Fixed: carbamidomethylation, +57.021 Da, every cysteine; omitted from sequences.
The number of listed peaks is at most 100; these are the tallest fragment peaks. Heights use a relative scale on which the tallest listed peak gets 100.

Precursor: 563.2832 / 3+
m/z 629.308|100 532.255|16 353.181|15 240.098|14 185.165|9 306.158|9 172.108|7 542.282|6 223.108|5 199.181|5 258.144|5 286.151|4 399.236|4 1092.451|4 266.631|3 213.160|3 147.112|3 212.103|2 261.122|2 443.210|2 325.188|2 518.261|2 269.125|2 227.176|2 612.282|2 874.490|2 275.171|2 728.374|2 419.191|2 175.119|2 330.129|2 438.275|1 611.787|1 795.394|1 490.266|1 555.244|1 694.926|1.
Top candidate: VIEEAPSSFVPPEMR
Match confidence: 0.99
Modified residues: none
Formula: C75H118N18O24S
Precursor error: -0.6 ppm
Matched intensity: 64%
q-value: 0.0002
Protein's organism: Caenorhabditis elegans
Precursor neutral mass: 1686.828 Da
Order taken from the database: V1-I2, E3-A5, P6-F9, P12-E13
Ions assigned: {"175.119": "y1", "185.165": "a2", "213.160": "b2", "266.631": "y4++", "306.158": "y2", "330.129": "internal EEA", "419.191": "internal PSSF", "518.261": "internal PSSFV", "532.255": "y4", "542.282": "b5", "612.282": "y5-NH3", "629.308": "y5", "728.374": "y6", "795.394": "b8-H2O"}

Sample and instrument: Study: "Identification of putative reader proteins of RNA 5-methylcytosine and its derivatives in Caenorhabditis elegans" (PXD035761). Derived from Caenorhabditis elegans. Experimental condition: material: whole worm lysate, RNA bait pulldown; time: gravid adult; medium: NGM plates with E. coli HB101. Digestion of the proteins employed trypsin. The data come from Q Exactive. Note that fragments of known charge are reported as if singly charged.